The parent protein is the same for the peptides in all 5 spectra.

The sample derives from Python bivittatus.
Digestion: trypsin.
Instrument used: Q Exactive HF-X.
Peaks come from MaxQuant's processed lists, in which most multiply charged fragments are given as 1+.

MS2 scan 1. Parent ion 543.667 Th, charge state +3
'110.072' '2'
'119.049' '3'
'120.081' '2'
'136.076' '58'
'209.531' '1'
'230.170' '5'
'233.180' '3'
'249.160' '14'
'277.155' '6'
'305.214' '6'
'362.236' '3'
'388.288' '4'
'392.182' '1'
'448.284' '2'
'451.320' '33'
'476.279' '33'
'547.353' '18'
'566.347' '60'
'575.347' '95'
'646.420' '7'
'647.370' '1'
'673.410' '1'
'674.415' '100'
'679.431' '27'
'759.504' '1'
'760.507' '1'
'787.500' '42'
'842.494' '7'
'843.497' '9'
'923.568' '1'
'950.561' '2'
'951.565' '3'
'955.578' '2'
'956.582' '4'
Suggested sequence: [TMTpro]-GNVVIYLDK[TMTpro], 99%
Annotated peaks:
'110.072' '2' <?>
'119.049' '3' <?>
'120.081' '2' <?>
'136.076' '58' <imm. Y>
'209.531' '1' <?>
'230.170' '5' <?>
'233.180' '3' <?>
'249.160' '14' <IY-CO internal>
'277.155' '6' <IY internal>
'305.214' '6' <cleaved tag>
'362.236' '3' <b1>
'388.288' '4' <?>
'392.182' '1' <YLD internal>
'448.284' '2' <a2>
'451.320' '33' <y1>
'476.279' '33' <b2>
'547.353' '18' <a3>
'566.347' '60' <y2>
'575.347' '95' <b3>
'646.420' '7' <a4>
'647.370' '1' <?>
'673.410' '1' <?>
'674.415' '100' <b4>
'679.431' '27' <y3>
'759.504' '1' <a5>
'760.507' '1' <?>
'787.500' '42' <b5>
'842.494' '7' <y4>
'843.497' '9' <?>
'923.568' '1' <?>
'950.561' '2' <b6>
'951.565' '3' <?>
'955.578' '2' <y5>
'956.582' '4' <?>

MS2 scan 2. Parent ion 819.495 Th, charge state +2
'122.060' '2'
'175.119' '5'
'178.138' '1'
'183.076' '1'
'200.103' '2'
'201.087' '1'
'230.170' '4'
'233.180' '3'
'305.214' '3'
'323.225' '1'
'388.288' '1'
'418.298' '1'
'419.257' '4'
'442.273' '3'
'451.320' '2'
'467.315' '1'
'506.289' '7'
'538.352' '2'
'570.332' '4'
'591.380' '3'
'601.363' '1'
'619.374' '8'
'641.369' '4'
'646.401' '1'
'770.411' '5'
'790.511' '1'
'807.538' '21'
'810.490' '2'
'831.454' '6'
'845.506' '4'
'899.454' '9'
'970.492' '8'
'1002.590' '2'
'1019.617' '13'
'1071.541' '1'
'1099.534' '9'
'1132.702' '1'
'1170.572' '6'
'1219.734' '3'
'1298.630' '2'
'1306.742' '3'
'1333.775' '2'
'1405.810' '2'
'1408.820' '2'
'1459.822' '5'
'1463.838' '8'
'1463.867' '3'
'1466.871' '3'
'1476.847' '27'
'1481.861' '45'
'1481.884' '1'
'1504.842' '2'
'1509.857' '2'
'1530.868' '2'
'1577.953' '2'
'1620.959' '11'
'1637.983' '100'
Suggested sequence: [TMTpro]-NSIPDSLK[TMTpro]R, 99%
Annotated peaks:
'122.060' '2' <?>
'175.119' '5' <y1>
'178.138' '1' <?>
'183.076' '1' <?>
'200.103' '2' <?>
'201.087' '1' <?>
'230.170' '4' <?>
'233.180' '3' <?>
'305.214' '3' <cleaved tag>
'323.225' '1' <?>
'388.288' '1' <?>
'418.298' '1' <?>
'419.257' '4' <b1>
'442.273' '3' <?>
'451.320' '2' <?>
'467.315' '1' <?>
'506.289' '7' <b2>
'538.352' '2' <?>
'570.332' '4' <?>
'591.380' '3' <a3>
'601.363' '1' <b3-H2O>
'619.374' '8' <b3>
'641.369' '4' <?>
'646.401' '1' <?>
'770.411' '5' <?>
'790.511' '1' <y4-NH3>
'807.538' '21' <y4>
'810.490' '2' <prec-H2O^2>
'831.454' '6' <b5>
'845.506' '4' <PDSLK[TMTpro] internal>
'899.454' '9' <?>
'970.492' '8' <?>
'1002.590' '2' <y6-NH3>
'1019.617' '13' <y6>
'1071.541' '1' <?>
'1099.534' '9' <?>
'1132.702' '1' <y7>
'1170.572' '6' <?>
'1219.734' '3' <y8>
'1298.630' '2' <?>
'1306.742' '3' <?>
'1333.775' '2' <?>
'1405.810' '2' <?>
'1408.820' '2' <?>
'1459.822' '5' <?>
'1463.838' '8' <?>
'1463.867' '3' <b8>
'1466.871' '3' <?>
'1476.847' '27' <?>
'1481.861' '45' <?>
'1481.884' '1' <?>
'1504.842' '2' <?>
'1509.857' '2' <?>
'1530.868' '2' <?>
'1577.953' '2' <?>
'1620.959' '11' <?>
'1637.983' '100' <prec>

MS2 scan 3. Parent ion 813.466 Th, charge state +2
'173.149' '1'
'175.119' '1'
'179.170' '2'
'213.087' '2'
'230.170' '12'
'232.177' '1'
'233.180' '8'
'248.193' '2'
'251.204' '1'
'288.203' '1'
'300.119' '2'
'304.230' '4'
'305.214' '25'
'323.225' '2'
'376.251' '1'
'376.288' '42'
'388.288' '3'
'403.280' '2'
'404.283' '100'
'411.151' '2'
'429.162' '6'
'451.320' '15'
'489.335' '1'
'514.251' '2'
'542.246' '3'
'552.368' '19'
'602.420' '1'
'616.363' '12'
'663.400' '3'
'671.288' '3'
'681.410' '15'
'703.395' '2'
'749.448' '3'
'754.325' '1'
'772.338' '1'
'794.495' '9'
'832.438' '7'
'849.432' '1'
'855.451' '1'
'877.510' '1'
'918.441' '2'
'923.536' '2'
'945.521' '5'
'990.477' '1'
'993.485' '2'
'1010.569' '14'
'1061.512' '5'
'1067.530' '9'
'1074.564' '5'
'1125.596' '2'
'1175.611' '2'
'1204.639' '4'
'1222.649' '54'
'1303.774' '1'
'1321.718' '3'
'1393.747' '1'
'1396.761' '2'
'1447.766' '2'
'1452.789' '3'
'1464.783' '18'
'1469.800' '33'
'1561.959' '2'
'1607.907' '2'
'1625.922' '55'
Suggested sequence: [TMTpro]-VPDSEIETK[TMTpro], 99%
Annotated peaks:
'173.149' '1' <?>
'175.119' '1' <?>
'179.170' '2' <?>
'213.087' '2' <PD internal>
'230.170' '12' <?>
'232.177' '1' <?>
'233.180' '8' <?>
'248.193' '2' <?>
'251.204' '1' <?>
'288.203' '1' <?>
'300.119' '2' <PDS internal>
'304.230' '4' <?>
'305.214' '25' <cleaved tag>
'323.225' '2' <?>
'376.251' '1' <?>
'376.288' '42' <a1>
'388.288' '3' <?>
'403.280' '2' <?>
'404.283' '100' <b1>
'411.151' '2' <?>
'429.162' '6' <PDSE internal>
'451.320' '15' <y1>
'489.335' '1' <?>
'514.251' '2' <?>
'542.246' '3' <PDSEI internal>
'552.368' '19' <y2>
'602.420' '1' <?>
'616.363' '12' <b3>
'663.400' '3' <y3-H2O>
'671.288' '3' <PDSEIE internal>
'681.410' '15' <y3>
'703.395' '2' <b4>
'749.448' '3' <?>
'754.325' '1' <?>
'772.338' '1' <?>
'794.495' '9' <y4>
'832.438' '7' <b5>
'849.432' '1' <?>
'855.451' '1' <?>
'877.510' '1' <?>
'918.441' '2' <?>
'923.536' '2' <y5>
'945.521' '5' <b6>
'990.477' '1' <?>
'993.485' '2' <?>
'1010.569' '14' <y6>
'1061.512' '5' <?>
'1067.530' '9' <?>
'1074.564' '5' <b7>
'1125.596' '2' <y7>
'1175.611' '2' <b8>
'1204.639' '4' <y8-H2O>
'1222.649' '54' <y8>
'1303.774' '1' <?>
'1321.718' '3' <?>
'1393.747' '1' <?>
'1396.761' '2' <?>
'1447.766' '2' <?>
'1452.789' '3' <?>
'1464.783' '18' <?>
'1469.800' '33' <?>
'1561.959' '2' <?>
'1607.907' '2' <?>
'1625.922' '55' <prec>

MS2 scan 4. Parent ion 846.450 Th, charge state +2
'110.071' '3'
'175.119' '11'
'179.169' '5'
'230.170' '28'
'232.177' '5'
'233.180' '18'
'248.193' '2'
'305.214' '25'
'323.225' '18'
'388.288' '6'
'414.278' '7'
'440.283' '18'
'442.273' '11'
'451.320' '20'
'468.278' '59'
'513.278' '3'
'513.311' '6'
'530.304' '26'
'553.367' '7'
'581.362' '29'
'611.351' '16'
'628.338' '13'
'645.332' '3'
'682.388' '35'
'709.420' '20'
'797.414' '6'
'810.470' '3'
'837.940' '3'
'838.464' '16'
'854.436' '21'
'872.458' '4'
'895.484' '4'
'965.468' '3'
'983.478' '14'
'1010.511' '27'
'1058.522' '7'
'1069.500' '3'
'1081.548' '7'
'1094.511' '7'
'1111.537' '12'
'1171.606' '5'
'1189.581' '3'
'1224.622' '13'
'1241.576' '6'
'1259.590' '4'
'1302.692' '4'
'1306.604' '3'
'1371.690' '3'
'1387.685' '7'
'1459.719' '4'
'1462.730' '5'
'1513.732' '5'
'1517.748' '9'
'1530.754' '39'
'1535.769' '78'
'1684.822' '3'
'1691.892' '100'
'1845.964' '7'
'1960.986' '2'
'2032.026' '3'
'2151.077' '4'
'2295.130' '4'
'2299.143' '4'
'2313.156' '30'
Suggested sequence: [TMTpro]-YIQEGDAC[Carbamidomethyl]K[TMTpro], 99%
Annotated peaks:
'110.071' '3' <?>
'175.119' '11' <?>
'179.169' '5' <?>
'230.170' '28' <?>
'232.177' '5' <?>
'233.180' '18' <?>
'248.193' '2' <?>
'305.214' '25' <cleaved tag>
'323.225' '18' <?>
'388.288' '6' <?>
'414.278' '7' <?>
'440.283' '18' <a1>
'442.273' '11' <?>
'451.320' '20' <y1>
'468.278' '59' <b1>
'513.278' '3' <?>
'513.311' '6' <?>
'530.304' '26' <?>
'553.367' '7' <a2>
'581.362' '29' <b2>
'611.351' '16' <y2>
'628.338' '13' <?>
'645.332' '3' <?>
'682.388' '35' <y3>
'709.420' '20' <b3>
'797.414' '6' <y4>
'810.470' '3' <a4>
'837.940' '3' <prec-NH3^2>
'838.464' '16' <b4>
'854.436' '21' <y5>
'872.458' '4' <?>
'895.484' '4' <b5>
'965.468' '3' <y6-H2O>
'983.478' '14' <y6>
'1010.511' '27' <b6>
'1058.522' '7' <?>
'1069.500' '3' <?>
'1081.548' '7' <b7>
'1094.511' '7' <y7-NH3>
'1111.537' '12' <y7>
'1171.606' '5' <?>
'1189.581' '3' <?>
'1224.622' '13' <y8>
'1241.576' '6' <b8>
'1259.590' '4' <?>
'1302.692' '4' <?>
'1306.604' '3' <?>
'1371.690' '3' <?>
'1387.685' '7' <?>
'1459.719' '4' <?>
'1462.730' '5' <?>
'1513.732' '5' <?>
'1517.748' '9' <?>
'1530.754' '39' <?>
'1535.769' '78' <?>
'1684.822' '3' <?>
'1691.892' '100' <prec>
'1845.964' '7' <?>
'1960.986' '2' <?>
'2032.026' '3' <?>
'2151.077' '4' <?>
'2295.130' '4' <?>
'2299.143' '4' <?>
'2313.156' '30' <?>

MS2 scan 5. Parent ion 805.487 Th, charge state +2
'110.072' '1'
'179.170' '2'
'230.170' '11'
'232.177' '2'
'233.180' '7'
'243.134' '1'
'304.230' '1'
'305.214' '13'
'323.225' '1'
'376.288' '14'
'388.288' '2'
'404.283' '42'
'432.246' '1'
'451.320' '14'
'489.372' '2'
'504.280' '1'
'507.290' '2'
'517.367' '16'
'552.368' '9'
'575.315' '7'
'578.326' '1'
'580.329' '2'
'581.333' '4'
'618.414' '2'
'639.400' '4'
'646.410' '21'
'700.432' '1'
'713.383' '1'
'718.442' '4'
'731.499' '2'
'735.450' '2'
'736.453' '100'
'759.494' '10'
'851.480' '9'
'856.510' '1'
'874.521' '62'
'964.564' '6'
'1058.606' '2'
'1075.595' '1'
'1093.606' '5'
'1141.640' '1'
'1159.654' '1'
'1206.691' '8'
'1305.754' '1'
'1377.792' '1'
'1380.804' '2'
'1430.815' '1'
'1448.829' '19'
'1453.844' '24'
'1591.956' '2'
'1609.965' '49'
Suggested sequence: [TMTpro]-VIELDPSTK[TMTpro], 99%
Annotated peaks:
'110.072' '1' <?>
'179.170' '2' <?>
'230.170' '11' <?>
'232.177' '2' <?>
'233.180' '7' <?>
'243.134' '1' <IE internal>
'304.230' '1' <?>
'305.214' '13' <cleaved tag>
'323.225' '1' <?>
'376.288' '14' <a1>
'388.288' '2' <?>
'404.283' '42' <b1>
'432.246' '1' <?>
'451.320' '14' <y1>
'489.372' '2' <a2>
'504.280' '1' <?>
'507.290' '2' <?>
'517.367' '16' <b2>
'552.368' '9' <y2>
'575.315' '7' <?>
'578.326' '1' <?>
'580.329' '2' <?>
'581.333' '4' <?>
'618.414' '2' <a3>
'639.400' '4' <y3>
'646.410' '21' <b3>
'700.432' '1' <?>
'713.383' '1' <?>
'718.442' '4' <y4-H2O>
'731.499' '2' <a4>
'735.450' '2' <?>
'736.453' '100' <y4>
'759.494' '10' <b4>
'851.480' '9' <y5>
'856.510' '1' <b5-H2O>
'874.521' '62' <b5>
'964.564' '6' <y6>
'1058.606' '2' <b7>
'1075.595' '1' <y7-H2O>
'1093.606' '5' <y7>
'1141.640' '1' <b8-H2O>
'1159.654' '1' <b8>
'1206.691' '8' <y8>
'1305.754' '1' <?>
'1377.792' '1' <?>
'1380.804' '2' <?>
'1430.815' '1' <?>
'1448.829' '19' <?>
'1453.844' '24' <?>
'1591.956' '2' <?>
'1609.965' '49' <prec>

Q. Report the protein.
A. Complement C3 (C3, A0A9F2KVZ1).